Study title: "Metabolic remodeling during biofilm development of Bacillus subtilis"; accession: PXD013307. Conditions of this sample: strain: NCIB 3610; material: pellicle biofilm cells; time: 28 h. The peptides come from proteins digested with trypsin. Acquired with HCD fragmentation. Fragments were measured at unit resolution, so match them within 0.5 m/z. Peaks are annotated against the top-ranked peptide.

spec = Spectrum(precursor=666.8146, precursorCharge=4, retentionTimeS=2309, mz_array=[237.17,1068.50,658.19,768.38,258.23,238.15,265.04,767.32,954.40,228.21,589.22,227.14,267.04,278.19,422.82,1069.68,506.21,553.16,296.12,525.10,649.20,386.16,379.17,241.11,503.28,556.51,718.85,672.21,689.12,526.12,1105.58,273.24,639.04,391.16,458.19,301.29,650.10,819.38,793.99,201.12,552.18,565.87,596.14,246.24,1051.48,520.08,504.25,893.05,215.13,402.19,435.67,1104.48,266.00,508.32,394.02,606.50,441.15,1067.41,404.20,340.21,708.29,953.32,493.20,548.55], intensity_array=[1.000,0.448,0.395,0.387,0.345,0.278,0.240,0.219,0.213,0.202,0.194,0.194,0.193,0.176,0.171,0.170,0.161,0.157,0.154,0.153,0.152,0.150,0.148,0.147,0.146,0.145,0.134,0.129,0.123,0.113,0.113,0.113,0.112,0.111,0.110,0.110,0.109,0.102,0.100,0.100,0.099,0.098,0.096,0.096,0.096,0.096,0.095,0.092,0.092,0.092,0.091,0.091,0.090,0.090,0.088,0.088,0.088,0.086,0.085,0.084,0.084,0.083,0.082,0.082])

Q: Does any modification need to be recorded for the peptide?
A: Yes. Modification list: carbamidomethylation on C11.

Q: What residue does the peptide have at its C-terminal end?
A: K = lysine.

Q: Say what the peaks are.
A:
y2 +MK	278.19
y3 +L	391.16
y4 +D	506.21
y10^2	639.04
y11^2 +C[+57.0215]	718.85
y12^2 +V	768.38
b4	552.18
b5 +H	689.12
b7^2 +PE	458.19
a2	258.23

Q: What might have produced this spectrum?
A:
  WVHEHPEITVC[+57.0215]YQNDHIDLMK, 0.99

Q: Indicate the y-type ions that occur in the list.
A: y2, y3, y4, y10, y11 and y12.

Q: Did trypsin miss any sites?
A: No site was missed.